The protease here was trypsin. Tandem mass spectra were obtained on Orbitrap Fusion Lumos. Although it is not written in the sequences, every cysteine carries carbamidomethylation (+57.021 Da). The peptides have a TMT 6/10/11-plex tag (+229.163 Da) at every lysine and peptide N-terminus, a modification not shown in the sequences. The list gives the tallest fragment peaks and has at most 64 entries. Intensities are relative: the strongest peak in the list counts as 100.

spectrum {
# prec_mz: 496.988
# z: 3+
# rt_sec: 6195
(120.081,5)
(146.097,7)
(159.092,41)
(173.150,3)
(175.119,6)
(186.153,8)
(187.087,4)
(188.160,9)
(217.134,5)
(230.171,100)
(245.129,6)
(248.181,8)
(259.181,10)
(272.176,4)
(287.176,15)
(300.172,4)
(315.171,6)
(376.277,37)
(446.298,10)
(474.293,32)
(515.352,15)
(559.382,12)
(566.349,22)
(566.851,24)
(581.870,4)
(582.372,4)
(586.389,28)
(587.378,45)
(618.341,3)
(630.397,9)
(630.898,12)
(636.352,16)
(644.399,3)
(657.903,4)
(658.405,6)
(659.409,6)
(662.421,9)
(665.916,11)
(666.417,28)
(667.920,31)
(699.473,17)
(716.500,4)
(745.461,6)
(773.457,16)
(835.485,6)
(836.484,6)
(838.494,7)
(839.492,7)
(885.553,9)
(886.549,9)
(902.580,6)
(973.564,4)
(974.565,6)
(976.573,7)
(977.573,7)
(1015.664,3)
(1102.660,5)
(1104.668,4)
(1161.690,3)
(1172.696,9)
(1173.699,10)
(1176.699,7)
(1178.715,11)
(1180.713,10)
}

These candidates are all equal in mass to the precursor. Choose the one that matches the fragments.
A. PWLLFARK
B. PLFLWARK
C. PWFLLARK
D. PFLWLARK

Answer: D
Tally of matched b and y ions: 3 for A, 5 for B, 5 for C and 9 for D.

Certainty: 99%
Assigned peaks:
y1	376.28
y4	716.50
y5	902.58
y6	1015.66
y7++	581.87
b2	474.29
b3	587.38
b4	773.46
b5	886.55
y2-NH3	515.35
y3-NH3	586.39
y4-NH3	699.47
y5-NH3	885.55
a2	446.30
a3	559.38
a4	745.46
imm(F)	120.08
imm(W)	159.09
cleaved tag	230.17
y7++ 13C	582.37